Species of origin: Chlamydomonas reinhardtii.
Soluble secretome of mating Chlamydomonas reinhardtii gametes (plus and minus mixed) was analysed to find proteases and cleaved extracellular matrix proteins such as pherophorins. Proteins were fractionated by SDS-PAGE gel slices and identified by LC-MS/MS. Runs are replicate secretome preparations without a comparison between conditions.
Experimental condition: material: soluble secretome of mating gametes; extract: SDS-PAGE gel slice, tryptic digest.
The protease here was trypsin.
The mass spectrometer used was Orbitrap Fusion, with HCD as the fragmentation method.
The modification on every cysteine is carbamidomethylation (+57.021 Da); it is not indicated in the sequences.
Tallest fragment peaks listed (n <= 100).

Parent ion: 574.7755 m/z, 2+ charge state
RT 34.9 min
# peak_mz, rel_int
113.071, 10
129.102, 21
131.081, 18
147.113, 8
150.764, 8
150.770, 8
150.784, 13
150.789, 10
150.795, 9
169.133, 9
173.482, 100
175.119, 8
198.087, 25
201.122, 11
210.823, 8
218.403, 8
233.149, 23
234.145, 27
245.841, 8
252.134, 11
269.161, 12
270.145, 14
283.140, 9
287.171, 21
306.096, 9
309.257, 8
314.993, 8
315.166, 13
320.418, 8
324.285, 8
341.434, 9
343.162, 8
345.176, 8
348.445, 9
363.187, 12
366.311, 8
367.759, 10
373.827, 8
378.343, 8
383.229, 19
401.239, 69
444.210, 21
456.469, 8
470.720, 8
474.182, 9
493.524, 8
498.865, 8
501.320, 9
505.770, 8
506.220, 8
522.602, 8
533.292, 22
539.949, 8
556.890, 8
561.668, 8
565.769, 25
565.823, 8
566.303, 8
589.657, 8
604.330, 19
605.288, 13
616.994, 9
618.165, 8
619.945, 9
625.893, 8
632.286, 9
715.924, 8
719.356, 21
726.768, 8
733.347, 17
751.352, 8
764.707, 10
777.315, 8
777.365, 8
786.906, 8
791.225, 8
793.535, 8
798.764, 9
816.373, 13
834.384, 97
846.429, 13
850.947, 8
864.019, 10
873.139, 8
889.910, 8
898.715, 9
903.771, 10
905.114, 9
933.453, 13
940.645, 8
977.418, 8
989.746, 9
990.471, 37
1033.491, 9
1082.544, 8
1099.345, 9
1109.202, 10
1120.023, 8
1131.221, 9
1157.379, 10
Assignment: GTGVDDAGLESK (almost certain, 99%)
PTMs: none | Calculated mass: 1147.5357 Da | Share of listed intensity explained: 30% | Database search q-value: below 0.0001 | From protein: Nicotinate-nucleotide--dimethylbenzimidazole phosphoribosyltransferase (CHLRE_12g555500v5, A0A2K3D5V2) | Location: 264-275 | Protein's organism: Chlamydomonas reinhardtii | Precursor neutral mass: 1147.536 Da | Stretches of unproven order: G1-T2, G8-L9
Matched peaks: {"147.113": "y1", "234.145": "y2", "363.187": "y3", "533.292": "y5", "604.330": "y6", "719.356": "y7", "834.384": "y8", "933.453": "y9", "990.471": "y10", "315.166": "b4", "129.102": "y1-H2O", "345.176": "y3-H2O", "816.373": "y8-H2O", "198.087": "b3-H2O", "131.081": "a2", "287.171": "a4", "565.769": "precursor-H2O(2+)"}